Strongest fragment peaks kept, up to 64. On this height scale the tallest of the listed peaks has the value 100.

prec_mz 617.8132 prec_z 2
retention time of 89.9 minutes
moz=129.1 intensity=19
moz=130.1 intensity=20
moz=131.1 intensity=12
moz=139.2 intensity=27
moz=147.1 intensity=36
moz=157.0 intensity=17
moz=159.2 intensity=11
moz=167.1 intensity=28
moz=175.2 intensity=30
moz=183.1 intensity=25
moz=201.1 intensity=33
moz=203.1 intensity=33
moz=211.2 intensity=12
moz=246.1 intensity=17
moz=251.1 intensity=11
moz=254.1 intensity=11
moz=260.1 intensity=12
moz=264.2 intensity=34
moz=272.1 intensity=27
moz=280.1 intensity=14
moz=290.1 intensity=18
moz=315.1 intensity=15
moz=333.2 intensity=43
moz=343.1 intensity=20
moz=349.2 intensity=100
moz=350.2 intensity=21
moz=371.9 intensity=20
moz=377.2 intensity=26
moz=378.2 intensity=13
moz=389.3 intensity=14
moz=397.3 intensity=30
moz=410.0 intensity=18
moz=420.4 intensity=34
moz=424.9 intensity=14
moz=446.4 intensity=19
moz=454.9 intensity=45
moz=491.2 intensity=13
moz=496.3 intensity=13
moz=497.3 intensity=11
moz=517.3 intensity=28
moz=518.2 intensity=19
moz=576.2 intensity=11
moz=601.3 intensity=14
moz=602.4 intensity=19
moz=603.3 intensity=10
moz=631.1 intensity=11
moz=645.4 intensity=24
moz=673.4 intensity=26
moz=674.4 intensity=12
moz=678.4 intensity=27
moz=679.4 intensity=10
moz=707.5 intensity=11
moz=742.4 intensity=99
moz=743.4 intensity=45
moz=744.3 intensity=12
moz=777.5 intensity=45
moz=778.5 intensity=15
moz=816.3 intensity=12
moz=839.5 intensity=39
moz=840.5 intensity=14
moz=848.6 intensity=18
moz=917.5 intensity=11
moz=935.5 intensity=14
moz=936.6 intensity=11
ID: EVS[Phospho]PPQAISVK, very high, 99%
PTMs: phosphorylation on S3; Elemental formula: C51H88N13O20P; Cleavages seen: 8 of 10; From protein: Protein STB3 (STB3, Q12427)
Explained peaks:
129.1	y1-H2O
147.1	y1
201.1	a2
211.2	b2-H2O
246.1	y2
333.2	y3
371.9	y7++
420.4	y8++
446.4	y4
454.9	y9-H3PO4++
517.3	y5
645.4	y6
742.4	y7
743.4	y7 iso1
839.5	y8
840.5	y8 iso1

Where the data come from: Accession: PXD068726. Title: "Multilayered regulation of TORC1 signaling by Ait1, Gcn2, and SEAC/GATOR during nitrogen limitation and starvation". In terms of species, the sample is from Saccharomyces cerevisiae. Proteolytic enzyme: trypsin. Data acquired on Orbitrap Fusion Lumos. Fragment tolerance: 0.5 m/z.